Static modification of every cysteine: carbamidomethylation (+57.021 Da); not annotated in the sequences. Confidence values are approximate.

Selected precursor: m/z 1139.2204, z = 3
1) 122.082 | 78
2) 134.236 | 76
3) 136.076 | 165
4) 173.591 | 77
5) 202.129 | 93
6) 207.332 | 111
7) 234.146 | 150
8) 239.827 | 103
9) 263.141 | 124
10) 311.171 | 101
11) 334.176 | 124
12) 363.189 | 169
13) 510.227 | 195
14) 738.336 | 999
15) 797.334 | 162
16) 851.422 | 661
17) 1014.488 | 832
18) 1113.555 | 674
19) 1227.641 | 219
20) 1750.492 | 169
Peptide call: YLEMMELDIGDATQVYVAFLVYLDLM[Oxidation]ESK
Certainty: 0.90
Mods: oxidation on M26
Chemical formula: C155H239N31O49S3
Calculated mass: 3414.6325 Da
Precursor mass error: +2.0 ppm
Bonds covered: 8 of 28
Order taken from the database: Y1-E6, L7-L20, D24-L25, S28-K29
Peaks accounted for:
1) 122.082 | 78 ?
2) 134.236 | 76 ?
3) 136.076 | 165 imm Y
4) 173.591 | 77 ?
5) 202.129 | 93 ?
6) 207.332 | 111 ?
7) 234.146 | 150 y2
8) 239.827 | 103 ?
9) 263.141 | 124 internal VY
10) 311.171 | 101 ?
11) 334.176 | 124 internal YVA
12) 363.189 | 169 y3
13) 510.227 | 195 y4
14) 738.336 | 999 y6
15) 797.334 | 162 b6
16) 851.422 | 661 y7
17) 1014.488 | 832 y8
18) 1113.555 | 674 y9
19) 1227.641 | 219 ?
20) 1750.492 | 169 ?

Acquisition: Sample origin: Homo sapiens. Digestion: trypsin. Fragmentation: HCD.